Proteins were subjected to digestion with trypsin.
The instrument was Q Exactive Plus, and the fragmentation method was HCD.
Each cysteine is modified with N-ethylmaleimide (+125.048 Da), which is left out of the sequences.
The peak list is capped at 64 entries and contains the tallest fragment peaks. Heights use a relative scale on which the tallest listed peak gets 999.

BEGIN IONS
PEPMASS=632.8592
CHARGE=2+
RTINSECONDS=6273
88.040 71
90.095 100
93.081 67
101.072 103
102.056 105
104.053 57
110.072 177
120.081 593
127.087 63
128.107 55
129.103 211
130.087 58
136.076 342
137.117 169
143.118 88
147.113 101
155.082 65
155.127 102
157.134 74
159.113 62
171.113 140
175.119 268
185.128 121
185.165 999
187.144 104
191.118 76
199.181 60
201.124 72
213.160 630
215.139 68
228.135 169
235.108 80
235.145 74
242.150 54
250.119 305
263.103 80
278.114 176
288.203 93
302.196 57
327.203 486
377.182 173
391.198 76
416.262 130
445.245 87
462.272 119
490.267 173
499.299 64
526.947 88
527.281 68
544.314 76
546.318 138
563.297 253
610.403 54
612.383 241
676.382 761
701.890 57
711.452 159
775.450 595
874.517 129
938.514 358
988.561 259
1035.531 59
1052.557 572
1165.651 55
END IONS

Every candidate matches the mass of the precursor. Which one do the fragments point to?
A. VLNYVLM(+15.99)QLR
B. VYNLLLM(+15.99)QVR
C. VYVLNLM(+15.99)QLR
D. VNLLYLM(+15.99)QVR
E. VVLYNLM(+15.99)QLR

Option A. Totals of matched b and y ions: 12 for A, 5 for B, 6 for C, 4 for D and 6 for E.

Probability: 99%
Marked peaks: 175.119 (y(1)); 288.203 (y(2)); 416.262 (y(3)); 563.297 (y(4)); 676.382 (y(5)); 775.450 (y(6)); 938.514 (y(7)); 1052.557 (y(8)); 1165.651 (y(9)); 213.160 (b(2)); 327.203 (b(3)); 490.267 (b(4)); 499.299 (y(4)-CH4SO); 612.383 (y(5)-CH4SO); 711.452 (y(6)-CH4SO); 874.517 (y(7)-CH4SO); 988.561 (y(8)-CH4SO); 1035.531 (y(8)-NH3); 185.165 (a(2)); 462.272 (a(4)); 228.135 (internal LN); 242.150 (internal QL); 250.119 (internal NY-CO); 278.114 (internal NY); 377.182 (internal NYV); 391.198 (internal LNY); 101.072 (imm(Q)); 104.053 (imm(M)); 136.076 (imm(Y))